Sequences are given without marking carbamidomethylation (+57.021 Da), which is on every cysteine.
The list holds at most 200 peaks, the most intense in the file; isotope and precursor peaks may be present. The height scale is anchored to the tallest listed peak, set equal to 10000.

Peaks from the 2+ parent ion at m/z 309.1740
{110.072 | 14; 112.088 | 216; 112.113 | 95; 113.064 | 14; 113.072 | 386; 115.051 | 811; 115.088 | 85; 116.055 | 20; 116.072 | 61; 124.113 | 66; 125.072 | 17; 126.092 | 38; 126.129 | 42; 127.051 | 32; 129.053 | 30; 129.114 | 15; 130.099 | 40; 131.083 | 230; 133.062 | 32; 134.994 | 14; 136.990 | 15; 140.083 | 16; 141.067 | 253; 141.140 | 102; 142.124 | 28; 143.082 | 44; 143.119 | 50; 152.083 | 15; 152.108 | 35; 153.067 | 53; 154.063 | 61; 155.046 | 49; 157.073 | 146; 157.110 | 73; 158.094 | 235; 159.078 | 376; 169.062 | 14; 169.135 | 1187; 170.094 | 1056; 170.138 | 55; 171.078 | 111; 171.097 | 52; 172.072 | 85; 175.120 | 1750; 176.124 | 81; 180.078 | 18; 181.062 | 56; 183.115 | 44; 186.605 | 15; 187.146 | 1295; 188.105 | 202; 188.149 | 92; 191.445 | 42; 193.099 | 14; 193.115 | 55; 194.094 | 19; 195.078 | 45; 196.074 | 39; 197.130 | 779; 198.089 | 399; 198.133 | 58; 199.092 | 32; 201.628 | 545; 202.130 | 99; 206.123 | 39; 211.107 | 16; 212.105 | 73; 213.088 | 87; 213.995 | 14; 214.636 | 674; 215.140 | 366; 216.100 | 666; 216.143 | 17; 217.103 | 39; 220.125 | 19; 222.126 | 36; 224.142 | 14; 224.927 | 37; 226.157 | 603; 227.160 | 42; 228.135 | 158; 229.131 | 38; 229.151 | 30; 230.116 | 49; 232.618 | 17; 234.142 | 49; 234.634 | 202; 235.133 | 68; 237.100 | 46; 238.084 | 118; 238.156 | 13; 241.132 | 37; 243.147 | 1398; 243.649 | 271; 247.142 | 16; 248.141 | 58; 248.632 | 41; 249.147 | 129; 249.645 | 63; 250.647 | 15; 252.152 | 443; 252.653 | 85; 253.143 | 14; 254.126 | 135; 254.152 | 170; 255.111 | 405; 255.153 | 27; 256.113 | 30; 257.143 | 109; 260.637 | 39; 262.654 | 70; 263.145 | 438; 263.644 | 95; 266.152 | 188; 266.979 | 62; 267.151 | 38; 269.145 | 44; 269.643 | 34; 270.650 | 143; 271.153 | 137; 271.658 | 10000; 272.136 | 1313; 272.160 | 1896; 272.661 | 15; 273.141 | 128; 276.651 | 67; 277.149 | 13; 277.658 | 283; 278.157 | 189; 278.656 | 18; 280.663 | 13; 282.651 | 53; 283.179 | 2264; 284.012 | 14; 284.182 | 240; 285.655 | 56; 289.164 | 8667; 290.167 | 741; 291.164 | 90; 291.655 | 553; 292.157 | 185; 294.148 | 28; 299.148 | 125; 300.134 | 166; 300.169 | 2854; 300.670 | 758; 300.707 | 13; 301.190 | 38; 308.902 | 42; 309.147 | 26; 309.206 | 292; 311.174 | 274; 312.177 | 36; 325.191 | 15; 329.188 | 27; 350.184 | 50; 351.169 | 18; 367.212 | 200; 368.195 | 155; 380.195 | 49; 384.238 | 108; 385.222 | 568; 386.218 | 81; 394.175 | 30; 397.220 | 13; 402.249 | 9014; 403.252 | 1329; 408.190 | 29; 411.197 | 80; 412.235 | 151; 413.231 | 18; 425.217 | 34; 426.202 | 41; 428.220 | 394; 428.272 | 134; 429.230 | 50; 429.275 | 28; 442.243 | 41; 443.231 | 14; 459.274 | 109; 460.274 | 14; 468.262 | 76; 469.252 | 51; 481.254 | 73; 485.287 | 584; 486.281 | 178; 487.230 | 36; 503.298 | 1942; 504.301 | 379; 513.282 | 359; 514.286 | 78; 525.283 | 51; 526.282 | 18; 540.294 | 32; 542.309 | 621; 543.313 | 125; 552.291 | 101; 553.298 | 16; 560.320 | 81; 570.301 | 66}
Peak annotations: 175.120 [y1 +R] | 289.164 [y2 +N] | 402.249 [y3 +L] | 503.298 [y4 +T] | 252.152 [y4++] | 560.320 [y5 +G] | 280.663 [y5++] | 115.051 [b2 +GG] | 216.100 [b3 +T] | 329.188 [b4 +L] | 443.231 [b5 +N] | 157.110 [y1-H2O] | 158.094 [y1-NH3] | 271.153 [y2-H2O] | 272.136 [y2-NH3] | 384.238 [y3-H2O] | 385.222 [y3-NH3] | 485.287 [y4-H2O] | 243.147 [y4-H2O++] | 542.309 [y5-H2O] | 271.658 [y5-H2O++] | 198.089 [b3-H2O] | 311.174 [b4-H2O] | 425.217 [b5-H2O] | 426.202 [b5-NH3] | 188.105 [a3] | 301.190 [a4] | 300.169 [prec-H2O++] | 131.083 [internal GT-CO] | 141.067 [internal GT-H2O] | 159.078 [internal GT] | 187.146 [internal TL-CO] | 197.130 [internal TL-H2O] | 215.140 [internal TL] | 228.135 [internal LN] | 112.088 [immonium R-NH3] | 129.114 [immonium R] | 116.055 [b2 M+1] | 176.124 [y1 M+1] | 188.149 [internal TL-CO M+1] | 198.133 [internal TL-H2O M+1] | 199.092 [b3-H2O M+1] | 216.143 [internal TL M+1] | 217.103 [b3 M+1] | 243.649 [y4-H2O++ M+1] | 252.653 [y4++ M+1] | 272.160 [y5-H2O++ M+1] | 272.661 [y5-H2O++ M+2] | 273.141 [y2-NH3 M+1] | 290.167 [y2 M+1] | 300.670 [prec-H2O++ M+1] | 312.177 [b4-H2O M+1] | 403.252 [y3 M+1] | 504.301 [y4 M+1] | 543.313 [y5-H2O M+1]
Candidate: GGTLNR
How sure: 0.90
Other candidates: -
Calculated monoisotopic mass: 616.3293 Da | Precursor error: +6.8 ppm | Bond coverage: 5 of 5 | Stretches of unproven order: none

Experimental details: The sample comes from Homo sapiens. Cleavage enzyme: trypsin. Fragmentation method: HCD.